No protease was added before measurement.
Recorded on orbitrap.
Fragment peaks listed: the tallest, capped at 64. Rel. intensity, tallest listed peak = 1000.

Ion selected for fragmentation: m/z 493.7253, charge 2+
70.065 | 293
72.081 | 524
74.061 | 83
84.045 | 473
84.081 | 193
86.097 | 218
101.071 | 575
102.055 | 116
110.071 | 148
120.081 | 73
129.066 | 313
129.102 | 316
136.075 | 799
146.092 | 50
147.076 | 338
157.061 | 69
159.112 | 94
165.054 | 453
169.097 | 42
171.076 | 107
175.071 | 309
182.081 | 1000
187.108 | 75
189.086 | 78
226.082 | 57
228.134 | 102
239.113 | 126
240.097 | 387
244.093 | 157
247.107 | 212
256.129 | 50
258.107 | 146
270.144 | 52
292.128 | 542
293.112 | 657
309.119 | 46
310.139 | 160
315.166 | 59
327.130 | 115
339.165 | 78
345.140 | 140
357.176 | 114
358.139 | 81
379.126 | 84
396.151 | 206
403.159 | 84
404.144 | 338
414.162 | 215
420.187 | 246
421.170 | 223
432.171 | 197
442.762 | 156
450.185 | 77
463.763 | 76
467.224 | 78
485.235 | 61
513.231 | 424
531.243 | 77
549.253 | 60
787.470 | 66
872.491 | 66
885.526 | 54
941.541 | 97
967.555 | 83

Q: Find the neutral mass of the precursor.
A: 985.436 Da; that is (m/z − 1.00728) times 2.

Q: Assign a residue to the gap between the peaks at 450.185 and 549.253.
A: Spacing 99.068 -> valine (V), residue mass 99.068.

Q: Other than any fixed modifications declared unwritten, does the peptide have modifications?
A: No, none to report.

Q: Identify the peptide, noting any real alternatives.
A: SSSTSVQQY
Chance of being right: 99%

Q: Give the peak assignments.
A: y1 182.081, Y immonium 136.075, y2-17 293.112, Q immonium 101.071, y2-18 292.128, V immonium 72.081, Q-17 immonium 84.045, a2 147.076, b2 175.071, y3-18 420.187, y3-17 421.170, b5-18 432.171, y2 310.139, b3-18 244.093, b4-18 345.140, T immonium 74.061, b6-18 531.243, b5 450.185, b2-18 157.061, b6 549.253, internal-SVQ 315.166

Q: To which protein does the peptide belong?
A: BTB/POZ domain-containing protein 3 (BTBD3, Q9Y2F9), residues 75 to 83.

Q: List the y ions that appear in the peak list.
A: y1 and y2.

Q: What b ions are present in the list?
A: b2, b5 and b6.